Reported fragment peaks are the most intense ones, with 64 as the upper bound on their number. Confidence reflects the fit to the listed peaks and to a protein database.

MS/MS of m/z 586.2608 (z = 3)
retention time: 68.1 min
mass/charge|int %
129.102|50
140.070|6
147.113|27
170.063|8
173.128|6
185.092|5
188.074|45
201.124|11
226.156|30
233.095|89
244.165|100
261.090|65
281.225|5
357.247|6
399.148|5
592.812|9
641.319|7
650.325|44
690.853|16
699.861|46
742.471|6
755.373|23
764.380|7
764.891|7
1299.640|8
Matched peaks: 244.165 y2, 233.095 a2, 261.090 b2, 129.102 y1-H2O, 699.861 y12-H3PO4^2, 650.325 y11-H3PO4^2, 226.156 y2-H2O, 147.113 y1, 592.812 y10-H3PO4^2, 1299.640 y11-H3PO4, 764.380 y13-H3PO4^2, 357.247 y3
Possible identities:
* MEVDS[Phospho]DEEEKKLPK 99%
Elemental formula: C70H118N17O31PS
Theoretical neutral mass: 1755.7638 Da
Intensity explained: 76%
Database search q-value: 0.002
From protein: HMG box domain-containing protein (hmg-20, Q9XVG8)
Precursor neutral mass: 1755.761 Da
Residues the ladder does not order: M1-E2, V3-K11

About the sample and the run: In terms of species, the sample is from Caenorhabditis elegans. Conditions of this sample: material: whole animals, neuronal proteins labelled by TurboID; genotype: pan-neuronal pkc-1(A160E) gain of function; pan-neuronal TurboID; time: young adult; extract: streptavidin-enriched proteins, phosphopeptides. The proteins were cleaved with trypsin. Note that the data were acquired on Q Exactive HF with HCD fragmentation.